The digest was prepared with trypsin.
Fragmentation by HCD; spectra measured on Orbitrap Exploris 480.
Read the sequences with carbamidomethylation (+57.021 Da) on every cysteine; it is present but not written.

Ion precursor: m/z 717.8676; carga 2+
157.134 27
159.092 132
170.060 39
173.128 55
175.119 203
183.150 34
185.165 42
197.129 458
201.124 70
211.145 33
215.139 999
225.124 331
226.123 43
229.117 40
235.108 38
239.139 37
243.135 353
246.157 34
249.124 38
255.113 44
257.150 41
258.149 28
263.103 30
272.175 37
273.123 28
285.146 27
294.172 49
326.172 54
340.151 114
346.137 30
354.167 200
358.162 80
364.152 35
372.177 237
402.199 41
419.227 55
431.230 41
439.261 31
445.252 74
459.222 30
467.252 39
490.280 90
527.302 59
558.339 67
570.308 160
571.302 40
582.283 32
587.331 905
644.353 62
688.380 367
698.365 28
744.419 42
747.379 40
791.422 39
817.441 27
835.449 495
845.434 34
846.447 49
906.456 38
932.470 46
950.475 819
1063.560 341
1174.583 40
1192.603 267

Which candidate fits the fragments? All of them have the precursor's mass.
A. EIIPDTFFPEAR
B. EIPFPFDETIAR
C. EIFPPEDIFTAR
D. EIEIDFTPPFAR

Answer: D
How many b and y ions does each candidate match? 4 for A, 4 for B, 4 for C and 11 for D.

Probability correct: 0.99
Peak annotations:
175.119 y_1
246.157 y_2
490.280 y_4
587.331 y_5
688.380 y_6
835.449 y_7
950.475 y_8
1063.560 y_9
1192.603 y_10
243.135 b_2
372.177 b_3
570.308 y_5-NH3
817.441 y_7-H2O
932.470 y_8-H2O
1174.583 y_10-H2O
225.124 b_2-H2O
354.167 b_3-H2O
467.252 b_4-H2O
582.283 b_5-H2O
215.139 a_2
201.124 internal ID-CO
229.117 internal ID
235.108 internal DF-CO
249.124 internal FT
263.103 internal DF
340.151 internal EID-H2O
358.162 internal EID
364.152 internal DFT